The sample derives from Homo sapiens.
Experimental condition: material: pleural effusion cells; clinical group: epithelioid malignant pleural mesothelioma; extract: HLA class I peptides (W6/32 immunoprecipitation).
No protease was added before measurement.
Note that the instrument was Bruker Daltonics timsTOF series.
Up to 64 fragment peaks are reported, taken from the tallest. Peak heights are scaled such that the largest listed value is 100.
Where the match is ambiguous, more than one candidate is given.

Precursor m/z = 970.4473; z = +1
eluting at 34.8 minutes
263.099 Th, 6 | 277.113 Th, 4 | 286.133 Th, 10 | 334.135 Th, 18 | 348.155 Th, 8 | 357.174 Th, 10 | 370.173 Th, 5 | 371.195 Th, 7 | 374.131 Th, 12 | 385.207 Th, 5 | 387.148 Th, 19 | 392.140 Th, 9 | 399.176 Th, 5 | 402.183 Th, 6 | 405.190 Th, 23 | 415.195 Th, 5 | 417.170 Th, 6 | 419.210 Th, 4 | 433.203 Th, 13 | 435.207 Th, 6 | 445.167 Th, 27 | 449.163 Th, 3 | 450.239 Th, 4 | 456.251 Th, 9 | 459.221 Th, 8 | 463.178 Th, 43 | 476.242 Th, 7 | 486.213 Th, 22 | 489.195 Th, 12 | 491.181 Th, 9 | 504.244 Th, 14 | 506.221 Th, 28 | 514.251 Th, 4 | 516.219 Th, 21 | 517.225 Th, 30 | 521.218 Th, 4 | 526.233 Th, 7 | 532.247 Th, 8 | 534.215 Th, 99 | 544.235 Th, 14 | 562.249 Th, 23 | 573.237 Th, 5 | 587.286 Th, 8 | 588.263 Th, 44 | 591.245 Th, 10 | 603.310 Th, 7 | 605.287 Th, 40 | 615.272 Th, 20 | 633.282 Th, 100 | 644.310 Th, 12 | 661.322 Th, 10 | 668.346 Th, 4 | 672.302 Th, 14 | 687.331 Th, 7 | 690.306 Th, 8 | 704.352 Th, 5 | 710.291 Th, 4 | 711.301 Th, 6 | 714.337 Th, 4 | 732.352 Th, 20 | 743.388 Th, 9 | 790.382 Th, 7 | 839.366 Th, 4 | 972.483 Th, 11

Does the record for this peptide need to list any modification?
None.

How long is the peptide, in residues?
The peptide has 9 residues.

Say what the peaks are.
348.155 (b3), 463.178 (b4), 534.215 (b5), 633.282 (b6), 732.352 (b7), 605.287 (y6-H2O), 445.167 (b4-H2O), 615.272 (b6-H2O), 714.337 (b7-H2O), 506.221 (a5), 704.352 (a7), 263.099 (int FD), 277.113 (int EF), 286.133 (int DAV), 334.135 (int FDA), 374.131 (int EFD-H2O), 385.207 (int DAVV), 392.140 (int EFD), 433.203 (int FDAV)

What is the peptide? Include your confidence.
AEFDAVVGY, 99%